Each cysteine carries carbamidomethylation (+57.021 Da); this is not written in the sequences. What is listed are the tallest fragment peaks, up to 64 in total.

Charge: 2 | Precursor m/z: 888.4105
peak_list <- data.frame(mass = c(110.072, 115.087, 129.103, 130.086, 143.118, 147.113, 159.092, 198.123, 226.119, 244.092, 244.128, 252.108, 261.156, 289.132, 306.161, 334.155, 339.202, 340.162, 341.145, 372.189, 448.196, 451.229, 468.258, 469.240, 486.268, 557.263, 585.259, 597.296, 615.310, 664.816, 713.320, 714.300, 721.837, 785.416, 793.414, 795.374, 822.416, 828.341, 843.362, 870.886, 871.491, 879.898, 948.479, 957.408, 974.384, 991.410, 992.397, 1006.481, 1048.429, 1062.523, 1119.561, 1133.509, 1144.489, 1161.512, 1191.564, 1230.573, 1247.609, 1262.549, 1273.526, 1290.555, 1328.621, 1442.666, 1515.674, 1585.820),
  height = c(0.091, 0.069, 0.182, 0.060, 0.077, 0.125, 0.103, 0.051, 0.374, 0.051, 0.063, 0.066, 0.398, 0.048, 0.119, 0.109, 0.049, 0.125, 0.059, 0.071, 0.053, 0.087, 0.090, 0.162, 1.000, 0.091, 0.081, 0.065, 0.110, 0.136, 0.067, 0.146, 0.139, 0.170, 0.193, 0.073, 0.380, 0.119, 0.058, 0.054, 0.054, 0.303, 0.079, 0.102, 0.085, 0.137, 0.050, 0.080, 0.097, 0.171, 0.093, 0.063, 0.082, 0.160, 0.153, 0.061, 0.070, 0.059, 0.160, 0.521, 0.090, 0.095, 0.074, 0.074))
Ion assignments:
- y1, 147.113
- y2, 261.156
- y4, 486.268
- y5, 615.310
- y7, 785.416
- y8, 948.479
- y9, 1062.523
- y10, 1191.564
- y11, 1328.621
- y11²⁺, 664.816
- y12, 1442.666
- y12²⁺, 721.837
- y13²⁺, 795.374
- b2, 334.155
- b3, 448.196
- b4, 585.259
- b5, 714.300
- b6, 828.341
- b7, 991.410
- b8, 1048.429
- b9, 1161.512
- b10, 1290.555
- b12, 1515.674
- y1-H2O, 129.103
- y1-NH3, 130.086
- y2-NH3, 244.128
- y3-NH3, 372.189
- y4-H2O, 468.258
- y4-NH3, 469.240
- y5-H2O, 597.296
- y12-NH3²⁺, 713.320
- b7-NH3, 974.384
- b9-NH3, 1144.489
- b10-NH3, 1273.526
- a2, 306.161
- a4, 557.263
- precursor-NH3²⁺, 879.898
- internal-PQ-CO, 198.123
- internal-PQ, 226.119
- internal-EN, 244.092
- internal-NH, 252.108
- internal-PQN, 340.162
- imm H, 110.072
- imm W, 159.092
Proposed peptide: WFNHENYGLEPQNK, confident, 99%
Molecular formula: C81H110N22O24
Mass error: +0.1 ppm
Backbone bonds with an ion: 12 of 13
Measured neutral mass: 1774.806 Da

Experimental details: Source organism: Homo sapiens. For digestion, trypsin was used. Fragmentation mode: HCD.